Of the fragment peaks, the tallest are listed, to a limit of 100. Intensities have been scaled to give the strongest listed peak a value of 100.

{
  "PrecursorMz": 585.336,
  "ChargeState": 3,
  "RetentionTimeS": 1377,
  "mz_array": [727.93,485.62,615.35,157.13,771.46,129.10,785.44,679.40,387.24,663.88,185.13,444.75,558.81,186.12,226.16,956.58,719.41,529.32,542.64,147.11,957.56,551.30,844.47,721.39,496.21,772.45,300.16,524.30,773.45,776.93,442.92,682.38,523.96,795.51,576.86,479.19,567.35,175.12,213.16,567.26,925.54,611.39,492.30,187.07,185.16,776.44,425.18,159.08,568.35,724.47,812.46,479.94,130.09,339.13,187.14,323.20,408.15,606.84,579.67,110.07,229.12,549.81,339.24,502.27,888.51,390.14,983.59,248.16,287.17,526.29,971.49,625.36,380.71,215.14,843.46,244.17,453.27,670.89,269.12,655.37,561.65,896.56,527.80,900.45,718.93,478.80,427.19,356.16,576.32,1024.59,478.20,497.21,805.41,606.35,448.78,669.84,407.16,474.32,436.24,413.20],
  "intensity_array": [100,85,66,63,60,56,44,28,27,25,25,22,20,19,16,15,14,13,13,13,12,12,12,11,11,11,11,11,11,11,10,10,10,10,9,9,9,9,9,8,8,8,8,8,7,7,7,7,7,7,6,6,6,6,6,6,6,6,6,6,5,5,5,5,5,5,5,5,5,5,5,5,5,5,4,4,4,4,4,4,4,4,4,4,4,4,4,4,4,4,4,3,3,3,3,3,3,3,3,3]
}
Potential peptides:
* AIDPKLIDDLNSRRK 99%
PTMs: none
Cleavages seen: 10 of 14
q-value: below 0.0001
Protein: Carboxyl transferase (Amuc_0201, B2UM96)
Location: 2-16
Taxon: Akkermansia muciniphila
Precursor neutral mass: 1752.986 Da
Stretches of unproven order: L10-R14
Peak labels:
m/z 129.10: y1-H2O
m/z 130.09: y1-NH3
m/z 147.11: y1
m/z 157.13: a2
m/z 185.13: b2
m/z 226.16: int. PK
m/z 229.12: int. ID
m/z 300.16: b3
m/z 339.24: int. PKL
m/z 387.24: y6++
m/z 436.24: y7-NH3++
m/z 444.75: y7++
m/z 485.62: y12+++
m/z 502.27: y8++
m/z 523.96: y13+++
m/z 524.30: y13+++ isotope
m/z 529.32: y4-NH3
m/z 549.81: y9-H2O++
m/z 558.81: y9++
m/z 561.65: y14+++
m/z 567.35: int. PKLID
m/z 579.67: p-NH3+++
m/z 606.35: y10-H2O++
m/z 606.84: y10-NH3++
m/z 615.35: y10++
m/z 670.89: y11-NH3++
m/z 679.40: y11++
m/z 682.38: int. PKLIDD
m/z 718.93: y12-H2O++
m/z 719.41: y12-NH3++
m/z 727.93: y12++
m/z 776.44: y13-H2O++
m/z 776.93: y13-NH3++
m/z 785.44: y13++
m/z 888.51: y7
Probable co-eluting peptide: ADSTALHLLTK (2+), giving b2 187.07, y2 248.16, y5 611.39, y6 724.47, y7 795.51, y8 896.56, y9 983.59

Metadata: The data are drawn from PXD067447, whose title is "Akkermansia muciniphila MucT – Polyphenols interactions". The sample material stems from Akkermansia muciniphila ATCC BAA-835. Conditions of this sample: strain: MucT (ATCC BAA-835); material: cells; medium: basal medium; treatment: vehicle control; time: 21 h. Enzyme: trypsin. Instrument: Orbitrap Exploris 480; fragmentation: HCD.